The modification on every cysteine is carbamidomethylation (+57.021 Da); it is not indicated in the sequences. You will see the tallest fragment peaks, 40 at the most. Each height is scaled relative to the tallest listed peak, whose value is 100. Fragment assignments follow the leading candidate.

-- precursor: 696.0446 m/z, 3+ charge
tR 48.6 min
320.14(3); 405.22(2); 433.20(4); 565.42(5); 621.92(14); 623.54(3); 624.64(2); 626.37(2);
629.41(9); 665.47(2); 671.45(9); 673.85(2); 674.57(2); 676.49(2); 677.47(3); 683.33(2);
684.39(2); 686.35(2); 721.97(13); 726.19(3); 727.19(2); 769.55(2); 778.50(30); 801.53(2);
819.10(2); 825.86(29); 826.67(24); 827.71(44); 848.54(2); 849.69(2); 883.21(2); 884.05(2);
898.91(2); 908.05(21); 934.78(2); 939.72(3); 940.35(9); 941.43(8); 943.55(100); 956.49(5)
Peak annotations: y9^2+ at 565.42; y10^2+ at 621.92; y11^2+ at 671.45; y12^2+ at 721.97; y13^2+ at 778.50; y14^2+ at 827.71; y15^2+ at 908.05; y16^2+ at 943.55; y16^3+ at 629.41; b17^2+ at 956.49
Candidates:
1) SIACVLTVINEQQREAVR: high
Elemental formula: C87H152N28O29S
Monoisotopic mass: 2085.1001 Da
Mass error: +5.7 ppm
Backbone bonds with an ion: 9 of 17
Protein's organism: Saccharomyces cerevisiae
Residues whose order the peaks leave open: S1-I2, N10-V17

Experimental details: The sample was prepared from Saccharomyces cerevisiae. Conditions of this sample: material: whole cells; medium: SD medium pH 4.0 with arginine and lysine; time: 1 h; extract: SDS-PAGE gel slice, trypsin digest; silac mix: light untreated control and heavy 1 mM NaNO2. Enzyme: trypsin. Fragmentation: CID; instrument: LTQ Orbitrap. Fragment m/z values are accurate only to about 0.5.